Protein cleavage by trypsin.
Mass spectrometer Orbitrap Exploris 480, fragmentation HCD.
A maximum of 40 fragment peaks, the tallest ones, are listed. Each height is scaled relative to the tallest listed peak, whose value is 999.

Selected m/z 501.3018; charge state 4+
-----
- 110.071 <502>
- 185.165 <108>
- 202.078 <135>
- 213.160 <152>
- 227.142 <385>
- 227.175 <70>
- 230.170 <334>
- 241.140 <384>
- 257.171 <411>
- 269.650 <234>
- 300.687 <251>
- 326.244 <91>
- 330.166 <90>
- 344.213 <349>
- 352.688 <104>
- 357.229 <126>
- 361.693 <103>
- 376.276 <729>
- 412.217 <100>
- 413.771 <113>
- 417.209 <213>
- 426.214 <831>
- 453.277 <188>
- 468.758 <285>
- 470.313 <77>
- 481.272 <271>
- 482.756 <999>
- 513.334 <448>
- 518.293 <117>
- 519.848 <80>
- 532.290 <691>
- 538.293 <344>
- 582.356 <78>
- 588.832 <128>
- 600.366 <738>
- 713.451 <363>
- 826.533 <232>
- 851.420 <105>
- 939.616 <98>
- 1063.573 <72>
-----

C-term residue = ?
Lysine, K.

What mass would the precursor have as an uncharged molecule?
2001.178 Da [(m/z − 1.00728) × 4].

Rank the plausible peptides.
1) [+229.1629]-NHGPSEIVILLSHK[+229.1629] (near certain)

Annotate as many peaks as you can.
482.756 b7 2+
426.214 b6 2+
600.366 y3
376.276 y1
532.290 b8 2+
110.071 imm(H)
513.334 y2
257.171 y2 2+
241.140 b2 2+
713.451 y4
344.213 b1
538.293 b3
230.170 tag ion
481.272 b2
300.687 y3 2+
269.650 b3 2+
826.533 y5
417.209 b6-H2O 2+
453.277 a2
213.160 IV internal
588.832 b9 2+
357.229 y4 2+
413.771 y5 2+
185.165 IV-CO internal
851.420 b6
352.688 b5-H2O 2+
361.693 b5 2+
939.616 y6
326.244 IVI internal
330.166 SEI internal
519.848 y7 2+
582.356 y3-H2O
470.313 y6 2+
1063.573 b8
227.175 IL internal